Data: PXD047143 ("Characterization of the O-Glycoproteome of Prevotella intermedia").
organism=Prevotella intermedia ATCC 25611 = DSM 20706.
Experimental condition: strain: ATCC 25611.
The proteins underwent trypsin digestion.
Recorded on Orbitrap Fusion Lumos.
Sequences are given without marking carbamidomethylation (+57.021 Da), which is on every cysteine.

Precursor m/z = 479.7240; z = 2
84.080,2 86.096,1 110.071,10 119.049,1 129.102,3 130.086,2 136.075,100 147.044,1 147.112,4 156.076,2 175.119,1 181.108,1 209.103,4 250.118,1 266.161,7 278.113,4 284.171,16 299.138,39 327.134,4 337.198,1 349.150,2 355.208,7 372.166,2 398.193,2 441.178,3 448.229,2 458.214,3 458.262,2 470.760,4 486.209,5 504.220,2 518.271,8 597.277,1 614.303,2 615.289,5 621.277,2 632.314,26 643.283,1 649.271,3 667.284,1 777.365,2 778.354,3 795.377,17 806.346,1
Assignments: 136.075 immonium Y, 299.138 a2, 632.314 y5, 795.377 y6, 284.171 y2, 110.071 immonium H, 518.271 y4, 266.161 y2-H2O, 355.208 y3, 615.289 y5-NH3, 486.209 int NYAH, 147.112 y1, 278.113 int YN, 209.103 int AH, 327.134 b2, 129.102 y1-H2O, 441.178 b3, 778.354 y6-NH3, 349.150 int NYA, 84.080 immonium K-NH3, 130.086 y1-NH3, 372.166 int YAH, 398.193 y6++, 337.198 y3-H2O, 250.118 int YN-CO, 181.108 int AH-CO
Candidate: YYNYAHK
Certainty: 0.99
Competing matches: none in contention
Modified residues: none | Formula: C46H59N11O12 | Precursor mass error: -1.1 ppm | Matched intensity: 89% | Bond coverage: 6 of 6